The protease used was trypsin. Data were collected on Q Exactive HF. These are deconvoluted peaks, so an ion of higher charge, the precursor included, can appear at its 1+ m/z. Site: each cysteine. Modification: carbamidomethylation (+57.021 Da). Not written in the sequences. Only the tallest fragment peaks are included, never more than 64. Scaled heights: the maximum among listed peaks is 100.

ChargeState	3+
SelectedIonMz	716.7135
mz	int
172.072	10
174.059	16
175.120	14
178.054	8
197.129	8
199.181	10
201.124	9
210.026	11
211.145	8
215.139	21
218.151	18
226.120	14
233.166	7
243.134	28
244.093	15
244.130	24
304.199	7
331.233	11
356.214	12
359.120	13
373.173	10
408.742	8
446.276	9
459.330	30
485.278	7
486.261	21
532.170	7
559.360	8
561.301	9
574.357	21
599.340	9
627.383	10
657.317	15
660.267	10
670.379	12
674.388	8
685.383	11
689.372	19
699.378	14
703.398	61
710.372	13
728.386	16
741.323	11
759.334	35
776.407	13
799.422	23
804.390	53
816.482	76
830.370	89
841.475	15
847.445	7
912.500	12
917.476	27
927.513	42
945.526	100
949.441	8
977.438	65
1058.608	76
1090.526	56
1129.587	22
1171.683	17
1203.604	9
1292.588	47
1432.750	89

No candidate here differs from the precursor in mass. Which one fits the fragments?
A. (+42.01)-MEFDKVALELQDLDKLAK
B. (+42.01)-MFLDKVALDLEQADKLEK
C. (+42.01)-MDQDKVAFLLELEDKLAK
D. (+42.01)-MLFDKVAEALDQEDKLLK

Option C: (+42.01)-MDQDKVAFLLELEDKLAK. b and y ions with a match: 5 for A, 4 for B, 18 for C and 3 for D.

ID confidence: 99%
Peaks accounted for:
ion	m/z
b1	174.059
y2-NH3	201.124
internal LE-CO	215.139
y2	218.151
internal LE	243.134
internal DQ	244.093
internal DK	244.130
y3	331.233
internal DQD	359.120
internal EDK	373.173
y7(2+)	408.742
internal KVAF	446.276
y4	459.330
b4	532.170
y5	574.357
b5	660.267
y6-H2O	685.383
y6	703.398
b6-H2O	741.323
b6	759.334
y7	816.482
b7	830.370
y8-H2O	927.513
y8	945.526
a8	949.441
b8	977.438
y9	1058.608
b9	1090.526
y10	1171.683
b10	1203.604